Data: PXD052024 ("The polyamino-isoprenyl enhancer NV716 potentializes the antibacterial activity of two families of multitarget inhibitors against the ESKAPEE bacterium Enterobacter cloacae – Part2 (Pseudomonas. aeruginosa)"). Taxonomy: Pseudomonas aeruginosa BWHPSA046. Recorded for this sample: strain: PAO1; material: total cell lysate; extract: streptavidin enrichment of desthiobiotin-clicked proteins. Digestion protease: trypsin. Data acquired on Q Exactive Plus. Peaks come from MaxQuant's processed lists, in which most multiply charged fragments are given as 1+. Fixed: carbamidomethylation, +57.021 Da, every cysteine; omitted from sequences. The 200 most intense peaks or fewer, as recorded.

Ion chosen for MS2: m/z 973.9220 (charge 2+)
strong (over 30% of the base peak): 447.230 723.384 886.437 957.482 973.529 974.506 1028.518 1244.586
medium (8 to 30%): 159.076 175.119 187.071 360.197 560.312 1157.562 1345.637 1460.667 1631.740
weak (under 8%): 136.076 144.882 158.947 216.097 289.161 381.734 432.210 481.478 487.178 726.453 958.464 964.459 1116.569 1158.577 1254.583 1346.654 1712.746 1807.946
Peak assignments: 175.119 y1 +R, 289.161 y2 +N, 360.197 y3 +A, 447.230 y4 +S, 560.312 y5 +L, 723.384 y6 +Y, 886.437 y7 +Y, 957.482 y8 +A, 1028.518 y9 +A, 1157.562 y10 +E, 1244.586 y11 +S, 1345.637 y12 +T, 1460.667 y13 +D, 1631.740 y15 +GN, 187.071 b2 +DA, 487.178 b5 +EGN, 159.076 a2, 136.076 Imm-Y
ID: DAEGNDTSEAAYYLSANR (99%)
Precursor error: +0.2 ppm
Explained intensity: 67%
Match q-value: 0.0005
Neutral mass: 1945.829 Da
Order taken from the database: D1-A2, G4-N5